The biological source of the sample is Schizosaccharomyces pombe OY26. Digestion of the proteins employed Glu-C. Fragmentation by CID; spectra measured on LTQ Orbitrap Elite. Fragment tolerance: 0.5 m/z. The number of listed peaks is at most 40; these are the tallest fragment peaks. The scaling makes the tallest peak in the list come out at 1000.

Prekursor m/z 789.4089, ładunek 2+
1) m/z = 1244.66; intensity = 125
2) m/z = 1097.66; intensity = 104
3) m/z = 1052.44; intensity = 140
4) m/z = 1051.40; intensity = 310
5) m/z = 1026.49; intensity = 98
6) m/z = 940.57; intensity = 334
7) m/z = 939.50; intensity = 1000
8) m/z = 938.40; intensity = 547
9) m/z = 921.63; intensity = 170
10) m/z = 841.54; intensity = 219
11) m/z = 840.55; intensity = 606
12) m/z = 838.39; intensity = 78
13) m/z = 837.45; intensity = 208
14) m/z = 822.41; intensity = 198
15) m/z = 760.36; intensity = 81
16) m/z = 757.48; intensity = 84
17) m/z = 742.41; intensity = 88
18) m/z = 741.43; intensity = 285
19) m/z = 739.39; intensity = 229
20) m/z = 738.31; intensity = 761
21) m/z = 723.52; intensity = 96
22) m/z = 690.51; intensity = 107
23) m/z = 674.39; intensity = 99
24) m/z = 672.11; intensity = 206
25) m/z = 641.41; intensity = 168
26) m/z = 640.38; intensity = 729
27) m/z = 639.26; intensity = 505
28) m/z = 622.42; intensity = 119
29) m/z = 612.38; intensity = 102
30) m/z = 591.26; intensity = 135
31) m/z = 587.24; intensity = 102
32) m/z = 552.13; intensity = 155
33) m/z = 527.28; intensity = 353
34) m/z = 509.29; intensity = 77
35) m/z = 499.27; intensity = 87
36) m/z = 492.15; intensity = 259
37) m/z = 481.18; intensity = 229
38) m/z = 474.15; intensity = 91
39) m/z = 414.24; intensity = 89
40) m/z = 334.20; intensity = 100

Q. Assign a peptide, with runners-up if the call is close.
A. GKDLIITVVSAM[+15.9949]GEE [0.99]

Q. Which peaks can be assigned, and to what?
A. 334.20 (y3); 414.24 (b4); 481.18 (y4); 499.27 (a5); 509.29 (b5-H2O); 527.28 (b5); 552.13 (y5); 612.38 (a6); 622.42 (b6-H2O); 639.26 (y6); 640.38 (b6); 641.41 (b6 M+1); 723.52 (b7-H2O); 738.31 (y7); 739.39 (y7 M+1); 741.43 (b7); 742.41 (b7 M+1); 822.41 (b8-H2O); 837.45 (y8); 838.39 (y8 M+1); 840.55 (b8); 841.54 (b8 M+1); 921.63 (b9-H2O); 938.40 (y9); 939.50 (b9); 940.57 (b9 M+1); 1026.49 (b10); 1051.40 (y10); 1052.44 (y10 M+1); 1097.66 (b11); 1244.66 (b12)

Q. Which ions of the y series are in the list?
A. y3, y4, y5, y6, y7, y8, y9 and y10.